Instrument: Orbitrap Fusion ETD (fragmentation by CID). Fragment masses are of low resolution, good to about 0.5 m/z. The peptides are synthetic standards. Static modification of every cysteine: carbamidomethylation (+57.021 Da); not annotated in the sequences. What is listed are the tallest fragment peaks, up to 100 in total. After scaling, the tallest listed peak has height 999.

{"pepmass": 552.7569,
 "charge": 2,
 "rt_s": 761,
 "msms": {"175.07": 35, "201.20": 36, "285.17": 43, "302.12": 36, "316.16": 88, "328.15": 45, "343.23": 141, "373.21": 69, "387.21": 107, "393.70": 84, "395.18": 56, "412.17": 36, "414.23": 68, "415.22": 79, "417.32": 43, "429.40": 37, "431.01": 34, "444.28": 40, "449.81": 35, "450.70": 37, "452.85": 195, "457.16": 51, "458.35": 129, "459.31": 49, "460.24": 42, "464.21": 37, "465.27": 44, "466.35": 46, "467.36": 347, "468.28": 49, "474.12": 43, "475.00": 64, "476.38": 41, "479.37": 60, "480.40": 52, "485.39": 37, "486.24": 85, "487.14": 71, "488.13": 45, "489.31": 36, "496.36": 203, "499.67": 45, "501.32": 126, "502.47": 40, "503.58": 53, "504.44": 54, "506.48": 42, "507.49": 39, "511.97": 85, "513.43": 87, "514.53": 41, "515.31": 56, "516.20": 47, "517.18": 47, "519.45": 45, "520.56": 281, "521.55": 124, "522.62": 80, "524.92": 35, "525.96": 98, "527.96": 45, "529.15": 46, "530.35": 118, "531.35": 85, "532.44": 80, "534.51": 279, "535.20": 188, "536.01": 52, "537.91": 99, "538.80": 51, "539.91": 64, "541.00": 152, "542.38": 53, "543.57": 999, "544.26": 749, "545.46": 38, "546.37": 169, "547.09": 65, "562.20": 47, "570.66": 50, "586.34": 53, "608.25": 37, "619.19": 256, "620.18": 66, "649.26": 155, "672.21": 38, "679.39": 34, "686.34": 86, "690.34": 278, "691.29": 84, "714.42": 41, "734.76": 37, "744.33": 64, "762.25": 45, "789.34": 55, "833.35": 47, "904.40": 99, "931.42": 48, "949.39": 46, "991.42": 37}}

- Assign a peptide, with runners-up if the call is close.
  ISDVAGPHGDH, high, 99%

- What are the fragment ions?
  y(3): 328.15
y(4): 465.27
y(5): 562.20
y(6): 619.19
y(7): 690.34
y(8): 789.34
y(9): 904.40
y(9)²⁺: 452.85
y(10): 991.42
y(10)²⁺: 496.36
b(2): 201.20
b(3): 316.16
b(4): 415.22
b(5): 486.24
b(10): 949.39
b(10)-H2O: 931.42
a(4): 387.21
p-H2O²⁺: 543.57
y(6) 13C: 620.18
y(7) 13C: 691.29

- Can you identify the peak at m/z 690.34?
  It is y(7) at m/z 690.34: the last 7 residues (AGPHGDH), charge 1+.

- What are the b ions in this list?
  b2, b3, b4, b5 and b10.